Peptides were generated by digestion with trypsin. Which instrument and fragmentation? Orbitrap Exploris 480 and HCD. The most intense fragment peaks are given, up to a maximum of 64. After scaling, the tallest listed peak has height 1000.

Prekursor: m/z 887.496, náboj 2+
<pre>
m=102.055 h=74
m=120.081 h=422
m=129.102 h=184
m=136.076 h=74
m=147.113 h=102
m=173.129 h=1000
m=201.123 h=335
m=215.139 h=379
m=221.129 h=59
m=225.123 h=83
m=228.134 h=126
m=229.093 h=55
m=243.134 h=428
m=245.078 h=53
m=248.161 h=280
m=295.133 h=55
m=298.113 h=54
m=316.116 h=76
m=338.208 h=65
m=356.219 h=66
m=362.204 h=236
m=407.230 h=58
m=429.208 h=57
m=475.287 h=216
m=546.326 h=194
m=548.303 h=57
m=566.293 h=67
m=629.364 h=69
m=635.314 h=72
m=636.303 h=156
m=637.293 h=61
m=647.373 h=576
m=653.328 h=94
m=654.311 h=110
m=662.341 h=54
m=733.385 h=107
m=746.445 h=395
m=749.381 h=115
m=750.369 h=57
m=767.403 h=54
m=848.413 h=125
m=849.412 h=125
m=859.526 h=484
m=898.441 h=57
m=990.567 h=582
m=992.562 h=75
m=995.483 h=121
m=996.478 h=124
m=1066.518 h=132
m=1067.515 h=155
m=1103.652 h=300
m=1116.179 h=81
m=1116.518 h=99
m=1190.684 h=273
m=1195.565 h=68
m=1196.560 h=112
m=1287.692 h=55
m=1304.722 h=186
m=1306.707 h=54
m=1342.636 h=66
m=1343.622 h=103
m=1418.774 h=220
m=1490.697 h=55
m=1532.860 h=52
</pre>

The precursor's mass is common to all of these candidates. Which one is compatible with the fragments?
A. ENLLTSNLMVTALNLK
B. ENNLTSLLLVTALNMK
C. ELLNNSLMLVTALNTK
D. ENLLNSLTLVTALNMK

C, peptide ELLNNSLMLVTALNTK. Matching b and y ions: 2 for A, 1 for B, 15 for C and 5 for D.

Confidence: 0.99
Fragment matches:
| m/z | ion |
|---|---|
| 147.113 | y1 |
| 248.161 | y2 |
| 362.204 | y3 |
| 475.287 | y4 |
| 546.326 | y5 |
| 647.373 | y6 |
| 746.445 | y7 |
| 859.526 | y8 |
| 990.567 | y9 |
| 1103.652 | y10 |
| 1190.684 | y11 |
| 1304.722 | y12 |
| 1418.774 | y13 |
| 243.134 | b2 |
| 356.219 | b3 |
| 129.102 | y1-H2O |
| 629.364 | y6-H2O |
| 1287.692 | y12-NH3 |
| 225.123 | b2-H2O |
| 338.208 | b3-H2O |
| 566.293 | b5-H2O |
| 653.328 | b6-H2O |
| 654.311 | b6-NH3 |
| 898.441 | b8-NH3 |
| 102.055 | a1 |
| 215.139 | a2 |
| 173.129 | SL-CO internal |
| 201.123 | SL internal |
| 228.134 | LN internal |
| 229.093 | NN internal |
| 429.208 | LNNS internal |